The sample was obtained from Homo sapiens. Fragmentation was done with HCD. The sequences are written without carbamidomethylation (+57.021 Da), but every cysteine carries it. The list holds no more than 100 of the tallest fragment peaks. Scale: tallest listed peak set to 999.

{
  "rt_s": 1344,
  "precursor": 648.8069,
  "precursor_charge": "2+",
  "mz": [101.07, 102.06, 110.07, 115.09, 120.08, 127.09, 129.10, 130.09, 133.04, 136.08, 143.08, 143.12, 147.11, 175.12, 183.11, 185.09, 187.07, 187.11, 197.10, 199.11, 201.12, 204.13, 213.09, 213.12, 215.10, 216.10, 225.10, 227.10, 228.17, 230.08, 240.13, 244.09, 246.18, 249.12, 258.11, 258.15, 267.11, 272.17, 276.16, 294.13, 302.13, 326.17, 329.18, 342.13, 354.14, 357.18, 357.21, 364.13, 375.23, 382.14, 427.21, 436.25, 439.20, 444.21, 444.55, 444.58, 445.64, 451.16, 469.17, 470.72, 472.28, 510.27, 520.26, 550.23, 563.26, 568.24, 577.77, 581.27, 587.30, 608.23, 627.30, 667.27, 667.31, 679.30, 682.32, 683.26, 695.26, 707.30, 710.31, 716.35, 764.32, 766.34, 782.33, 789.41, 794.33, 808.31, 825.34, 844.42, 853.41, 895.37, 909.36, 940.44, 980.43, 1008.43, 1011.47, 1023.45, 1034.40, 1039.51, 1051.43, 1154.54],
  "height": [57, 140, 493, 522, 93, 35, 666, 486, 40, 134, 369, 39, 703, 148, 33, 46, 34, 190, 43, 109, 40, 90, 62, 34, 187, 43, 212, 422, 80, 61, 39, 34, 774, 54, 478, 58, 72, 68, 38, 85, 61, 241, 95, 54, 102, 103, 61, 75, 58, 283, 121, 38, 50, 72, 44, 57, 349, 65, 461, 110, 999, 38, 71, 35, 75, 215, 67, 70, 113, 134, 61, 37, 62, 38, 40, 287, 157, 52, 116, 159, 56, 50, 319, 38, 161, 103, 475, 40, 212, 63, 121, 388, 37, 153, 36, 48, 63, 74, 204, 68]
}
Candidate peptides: {"[+43.0058]-VDVSHEDPEVK": 0.99}
Modified residues: carbamylation on the N-terminus | Elemental formula: C54H85N15O22 | Precursor error: -0.1 ppm | Explained intensity: 73% | Bonds covered: 10 of 10 | Observed mass: 1295.599 Da
Ion assignments:
y1 147.11
y2 246.18
y3 375.23
y4 472.28
y5 587.30
y6 716.35
y7 853.41
y7++ 427.21
y8 940.44
y8++ 470.72
y9 1039.51
y9++ 520.26
y10 1154.54
y10++ 577.77
b1 143.08
b2 258.11
b3 357.18
b4 444.21
b5 581.27
b6 710.31
b7 825.34
b9 1051.43
y1-H2O 129.10
y1-NH3 130.09
y2-H2O 228.17
y3-H2O 357.21
b5-H2O 563.26
a1 115.09
a3 329.18
a6 682.32
a9 1023.45
int(DP-CO) 185.09
int(VS) 187.11
int(SH-CO) 197.10
int(PE-CO) 199.11
int(DP) 213.09
int(DV) 215.10
int(SH) 225.10
int(PE) 227.10
int(HE) 267.11
int(DVS) 302.13
int(PEV) 326.17
int(EDP) 342.13
int(SHE) 354.14
int(HED-H2O) 364.13
int(HED) 382.14
int(DVSH) 439.20
int(SHED) 469.17
E immonium 102.06
H immonium 110.07